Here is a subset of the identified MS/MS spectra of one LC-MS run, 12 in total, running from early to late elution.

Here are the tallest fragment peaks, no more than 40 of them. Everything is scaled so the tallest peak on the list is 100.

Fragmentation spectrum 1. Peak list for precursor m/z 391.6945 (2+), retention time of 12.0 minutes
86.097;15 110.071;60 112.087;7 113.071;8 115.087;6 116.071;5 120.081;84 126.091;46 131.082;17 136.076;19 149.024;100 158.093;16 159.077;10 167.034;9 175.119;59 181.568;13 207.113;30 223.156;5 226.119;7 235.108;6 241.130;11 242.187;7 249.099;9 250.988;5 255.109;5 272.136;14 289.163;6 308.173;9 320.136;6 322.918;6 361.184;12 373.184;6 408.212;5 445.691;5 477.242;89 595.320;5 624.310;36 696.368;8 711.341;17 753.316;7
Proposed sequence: ASFSTNR, probability 98%
Calculated monoisotopic mass: 781.3719 Da
Bond coverage: 5 of 6
Taxon: Saccharomyces cerevisiae
Assignments:
477.242  y4
120.081  immonium F
175.119  y1
624.310  y5
207.113  SF-CO internal
131.082  a2
711.341  y6
158.093  y1-NH3
272.136  y2-NH3
159.077  b2
112.087  immonium R-NH3
235.108  SF internal
373.184  y3-NH3
289.163  y2

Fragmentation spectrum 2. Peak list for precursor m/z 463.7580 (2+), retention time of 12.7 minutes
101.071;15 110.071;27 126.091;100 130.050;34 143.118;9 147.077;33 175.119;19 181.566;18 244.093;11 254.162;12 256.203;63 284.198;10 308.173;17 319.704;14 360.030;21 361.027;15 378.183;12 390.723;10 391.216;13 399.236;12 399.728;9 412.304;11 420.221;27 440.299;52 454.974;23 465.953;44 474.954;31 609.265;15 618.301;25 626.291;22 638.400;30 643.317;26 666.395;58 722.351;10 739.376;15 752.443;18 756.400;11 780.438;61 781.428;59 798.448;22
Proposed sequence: K(ac)LRPENQ, probability 99%
Calculated monoisotopic mass: 925.4981 Da
Bond coverage: 5 of 6
Taxon: Saccharomyces cerevisiae
Assignments:
126.091  immonium K(ac)-NH3
256.203  a2
780.438  b6
666.395  b5
440.299  b3
130.050  y1-NH3
147.077  y1
638.400  a5
643.317  y5
626.291  y5-NH3
752.443  a6
101.071  immonium Q
739.376  y6-NH3
254.162  RP internal
244.093  y2-NH3
412.304  a3
756.400  y6
284.198  b2
390.723  b6²⁺
143.118  a1

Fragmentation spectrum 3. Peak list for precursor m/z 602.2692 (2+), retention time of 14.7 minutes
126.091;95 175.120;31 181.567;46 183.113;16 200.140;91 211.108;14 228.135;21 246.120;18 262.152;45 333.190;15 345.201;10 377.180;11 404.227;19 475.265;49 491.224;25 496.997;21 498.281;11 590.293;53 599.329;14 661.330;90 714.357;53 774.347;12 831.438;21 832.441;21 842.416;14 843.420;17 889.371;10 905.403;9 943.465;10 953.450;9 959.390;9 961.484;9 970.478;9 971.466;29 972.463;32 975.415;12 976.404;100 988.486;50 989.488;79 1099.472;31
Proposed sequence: NPSDEK(ac)NDSR, probability 99%
Calculated monoisotopic mass: 1202.5164 Da
Bond coverage: 6 of 9
Assignments:
126.091  immonium K(ac)-NH3
661.330  y5
262.152  y2
175.120  y1
491.224  y4
975.415  y8-NH3
377.180  y3
905.403  y7

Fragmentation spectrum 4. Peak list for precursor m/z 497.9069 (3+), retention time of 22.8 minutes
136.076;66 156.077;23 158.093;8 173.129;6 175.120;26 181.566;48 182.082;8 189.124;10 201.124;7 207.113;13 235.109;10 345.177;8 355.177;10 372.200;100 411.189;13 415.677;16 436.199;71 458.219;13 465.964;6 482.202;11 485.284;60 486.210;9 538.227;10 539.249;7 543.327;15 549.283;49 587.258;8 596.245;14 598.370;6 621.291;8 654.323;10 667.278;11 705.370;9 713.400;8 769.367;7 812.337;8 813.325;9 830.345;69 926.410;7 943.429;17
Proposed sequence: YANHTQDIIGGM(ox)R, probability 99%
Calculated monoisotopic mass: 1490.6936 Da
Bond coverage: 7 of 12
Taxon: Saccharomyces cerevisiae
Assignments:
372.200  y4-CH4SO
436.199  y4
830.345  b7
136.076  immonium Y
485.284  y5-CH4SO
549.283  y5
175.120  y1
943.429  b8
415.677  b7²⁺
458.219  a4
207.113  a2
482.202  HTQD internal
235.109  b2
486.210  b4
813.325  b7-NH3
812.337  b7-H2O
587.258  b5
158.093  y1-NH3
713.400  y7-CH4SO
926.410  b8-NH3
598.370  y6-CH4SO

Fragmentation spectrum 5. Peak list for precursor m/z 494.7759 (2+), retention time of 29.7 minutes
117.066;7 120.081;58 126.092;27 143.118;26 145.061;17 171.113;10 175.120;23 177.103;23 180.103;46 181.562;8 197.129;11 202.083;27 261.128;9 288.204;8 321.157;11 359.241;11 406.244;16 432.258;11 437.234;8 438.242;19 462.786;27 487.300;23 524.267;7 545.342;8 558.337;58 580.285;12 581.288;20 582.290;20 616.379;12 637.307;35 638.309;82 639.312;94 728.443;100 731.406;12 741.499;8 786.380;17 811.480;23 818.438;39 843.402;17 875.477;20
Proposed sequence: AVSDALVTGR, probability 90%
Calculated monoisotopic mass: 987.5349 Da
Bond coverage: 6 of 9
Taxon: Saccharomyces cerevisiae
Assignments:
818.438  y8
143.118  a2
175.120  y1
616.379  y6
731.406  y7
432.258  y4
171.113  b2
545.342  y5

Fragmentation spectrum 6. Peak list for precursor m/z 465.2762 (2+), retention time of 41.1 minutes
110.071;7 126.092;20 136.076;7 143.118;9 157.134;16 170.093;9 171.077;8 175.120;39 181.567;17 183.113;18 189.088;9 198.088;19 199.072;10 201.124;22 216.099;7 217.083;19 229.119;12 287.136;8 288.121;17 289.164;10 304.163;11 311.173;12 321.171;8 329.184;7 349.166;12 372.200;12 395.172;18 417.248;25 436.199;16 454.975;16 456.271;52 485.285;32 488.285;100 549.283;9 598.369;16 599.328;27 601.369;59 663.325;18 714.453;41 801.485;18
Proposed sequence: QSLIAIER, probability 99%
Calculated monoisotopic mass: 928.5342 Da
Bond coverage: 7 of 7
Taxon: Saccharomyces cerevisiae
Assignments:
488.285  y4
601.369  y5
456.271  prec-H2O²⁺
714.453  y6
175.120  y1
417.248  y3
201.124  SL internal
198.088  b2-H2O
801.485  y7
183.113  SL-H2O internal
311.173  b3-H2O
304.163  y2
199.072  b2-NH3
287.136  y2-NH3
216.099  b2
329.184  b3

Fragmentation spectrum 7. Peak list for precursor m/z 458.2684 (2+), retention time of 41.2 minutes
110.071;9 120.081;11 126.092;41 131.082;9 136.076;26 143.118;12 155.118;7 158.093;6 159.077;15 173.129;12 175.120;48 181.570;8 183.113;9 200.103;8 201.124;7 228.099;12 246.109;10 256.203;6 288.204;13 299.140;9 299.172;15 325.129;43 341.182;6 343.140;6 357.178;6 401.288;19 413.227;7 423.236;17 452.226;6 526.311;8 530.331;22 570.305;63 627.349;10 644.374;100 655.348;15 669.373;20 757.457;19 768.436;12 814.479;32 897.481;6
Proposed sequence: TGINEIIR, probability 99%
Calculated monoisotopic mass: 914.5185 Da
Bond coverage: 7 of 7
Taxon: Saccharomyces cerevisiae
Assignments:
644.374  y5
175.120  y1
814.479  y7
530.331  y4
401.288  y3
757.457  y6
159.077  b2
288.204  y2
627.349  y5-NH3
131.082  a2
158.093  y1-NH3
357.178  INE internal
Probably mixed in: SGTVFFTR (2+, m/z 457.74): b3 246.109, y3 423.236, y4 570.305, y5 669.373

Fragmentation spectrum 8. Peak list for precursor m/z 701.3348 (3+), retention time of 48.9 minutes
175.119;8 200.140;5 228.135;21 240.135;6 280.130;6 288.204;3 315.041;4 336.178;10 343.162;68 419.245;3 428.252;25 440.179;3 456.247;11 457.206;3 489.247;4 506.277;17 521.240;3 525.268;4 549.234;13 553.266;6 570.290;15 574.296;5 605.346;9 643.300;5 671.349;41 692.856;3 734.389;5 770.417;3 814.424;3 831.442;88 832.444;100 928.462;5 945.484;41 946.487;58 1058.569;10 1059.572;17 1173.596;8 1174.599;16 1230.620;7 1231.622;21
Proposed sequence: LNFNPDSDATEQVPGEVNR, probability 90%
Calculated monoisotopic mass: 2100.9712 Da
Bond coverage: 6 of 18
Taxon: Saccharomyces cerevisiae
Assignments:
671.349  y6
228.135  b2
336.178  y6²⁺
175.119  y1
574.296  y5
200.140  a2
489.247  b4
770.417  y7

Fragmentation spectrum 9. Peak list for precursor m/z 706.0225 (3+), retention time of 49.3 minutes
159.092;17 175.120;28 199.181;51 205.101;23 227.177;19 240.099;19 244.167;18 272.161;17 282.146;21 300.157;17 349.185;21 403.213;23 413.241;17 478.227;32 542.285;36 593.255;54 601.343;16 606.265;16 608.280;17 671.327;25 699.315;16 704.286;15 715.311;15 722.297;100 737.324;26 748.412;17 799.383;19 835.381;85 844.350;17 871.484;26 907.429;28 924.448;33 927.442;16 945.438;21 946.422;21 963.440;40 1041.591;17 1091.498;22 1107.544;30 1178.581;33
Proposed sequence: IIPTTLEEQQQLEDESSR, probability 99%
Calculated monoisotopic mass: 2115.0332 Da
Bond coverage: 9 of 17
Taxon: Saccharomyces cerevisiae
Assignments:
722.297  y6
835.381  y7
593.255  y5
199.181  a2
963.440  y8
542.285  PTTLE internal
478.227  y4
175.120  y1
671.327  PTTLEE internal
1091.498  y9
349.185  y3
282.146  PTT-H2O internal
946.422  y8-NH3
945.438  y16²⁺
227.177  b2
300.157  PTT internal
413.241  IPTT internal
704.286  y6-H2O

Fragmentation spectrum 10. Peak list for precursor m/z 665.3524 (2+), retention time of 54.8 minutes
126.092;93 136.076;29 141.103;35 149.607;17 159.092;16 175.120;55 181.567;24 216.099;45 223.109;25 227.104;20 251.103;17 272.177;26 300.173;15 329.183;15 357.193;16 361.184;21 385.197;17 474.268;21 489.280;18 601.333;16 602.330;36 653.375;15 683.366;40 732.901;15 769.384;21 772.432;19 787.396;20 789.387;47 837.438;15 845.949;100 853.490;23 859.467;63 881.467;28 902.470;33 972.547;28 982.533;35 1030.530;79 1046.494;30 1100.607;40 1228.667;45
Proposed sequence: LWGALGQDSLNR, probability 99%
Calculated monoisotopic mass: 1328.6837 Da
Bond coverage: 6 of 11
Taxon: Saccharomyces cerevisiae
Assignments:
1030.530  y10
175.120  y1
789.387  y7
902.470  y8
272.177  a2
489.280  y4
357.193  b3
159.092  immonium W
300.173  b2

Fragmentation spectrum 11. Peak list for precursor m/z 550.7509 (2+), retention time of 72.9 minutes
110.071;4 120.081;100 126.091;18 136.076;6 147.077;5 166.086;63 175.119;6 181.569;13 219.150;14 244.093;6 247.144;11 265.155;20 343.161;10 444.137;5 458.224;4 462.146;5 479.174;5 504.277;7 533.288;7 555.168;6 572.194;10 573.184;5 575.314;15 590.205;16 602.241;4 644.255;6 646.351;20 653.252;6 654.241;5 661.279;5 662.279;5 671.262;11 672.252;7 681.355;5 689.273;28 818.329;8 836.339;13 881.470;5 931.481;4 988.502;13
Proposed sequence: SSGDDQVFVF, probability 99%
Calculated monoisotopic mass: 1099.4822 Da
Bond coverage: 5 of 9
Taxon: Saccharomyces cerevisiae
Assignments:
120.081  immonium F
166.086  y1
689.273  b7
265.155  y2
590.205  b6
836.339  b8
247.144  y2-H2O
671.262  b7-H2O
343.161  DQV internal
572.194  b6-H2O
818.329  b8-H2O
672.252  b7-NH3
244.093  DQ internal
147.077  a2
462.146  b5
444.137  b5-H2O
661.279  a7

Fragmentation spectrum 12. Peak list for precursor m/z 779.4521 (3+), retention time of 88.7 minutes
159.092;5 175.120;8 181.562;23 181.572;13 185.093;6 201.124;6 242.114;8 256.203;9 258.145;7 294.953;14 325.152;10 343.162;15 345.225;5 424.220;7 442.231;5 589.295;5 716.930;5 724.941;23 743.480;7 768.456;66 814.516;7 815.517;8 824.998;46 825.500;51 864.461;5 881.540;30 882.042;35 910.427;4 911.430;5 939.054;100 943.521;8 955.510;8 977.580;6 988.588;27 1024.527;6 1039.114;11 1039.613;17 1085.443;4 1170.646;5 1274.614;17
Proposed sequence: GTTTVDLISPAGIISNLGVVRPR, probability 90%
Calculated monoisotopic mass: 2335.3223 Da
Bond coverage: 8 of 22
Taxon: Saccharomyces cerevisiae
Assignments:
939.054  y18²⁺
768.456  y15²⁺
825.500  y16²⁺+i
824.998  y16²⁺
882.042  y17²⁺+i
881.540  y17²⁺
988.588  y19²⁺
724.941  y14²⁺
1039.613  y20²⁺+i
343.162  b4-H2O
1039.114  y20²⁺
242.114  b3-H2O
175.120  y1
185.093  SP internal
201.124  TV internal
442.231  b5-H2O

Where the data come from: The sample material stems from Saccharomyces cerevisiae. Recorded for this sample: material: cells; medium: medium lacking leucine and uracil. Proteins were digested with trypsin. Tandem mass spectra were obtained on Orbitrap Eclipse by means of HCD fragmentation.